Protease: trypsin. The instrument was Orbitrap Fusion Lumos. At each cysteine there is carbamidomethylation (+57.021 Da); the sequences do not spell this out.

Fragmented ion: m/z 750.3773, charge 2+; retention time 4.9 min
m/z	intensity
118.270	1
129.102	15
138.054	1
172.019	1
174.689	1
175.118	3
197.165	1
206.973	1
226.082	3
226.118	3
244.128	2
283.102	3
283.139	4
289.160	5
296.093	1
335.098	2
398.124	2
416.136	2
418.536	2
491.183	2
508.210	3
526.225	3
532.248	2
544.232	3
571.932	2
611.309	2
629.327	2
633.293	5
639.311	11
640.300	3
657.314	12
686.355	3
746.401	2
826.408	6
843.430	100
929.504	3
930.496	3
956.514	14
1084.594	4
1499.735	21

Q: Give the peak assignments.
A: 175.12: y1 +R, 289.16: y2 +N, 532.25: y4 +NE, 633.29: y5 +T, 843.43: y7 +PI, 956.51: y8 +I, 1084.59: y9 +K, 416.14: b4, 544.23: b5 +K, 657.31: b6 +I, 826.41: y7-NH3, 226.08: b2-H2O, 283.10: b3-H2O, 398.12: b4-H2O, 526.23: b5-H2O, 639.31: b6-H2O, 640.30: b6-NH3, 629.33: a6, 1499.74: p, 244.13: internal DK

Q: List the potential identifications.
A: ENGDKIPITNENR - confident, 99%

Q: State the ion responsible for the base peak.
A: Ion: y7. m/z: 843.430. Corresponds to the last 7 residues (PITNENR), charge 1+.

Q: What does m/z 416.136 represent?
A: The annotation at m/z 416.136 is b4, which stands for the first 4 residues (ENGD), charge 1+.

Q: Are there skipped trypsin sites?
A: 1 missed, following K5.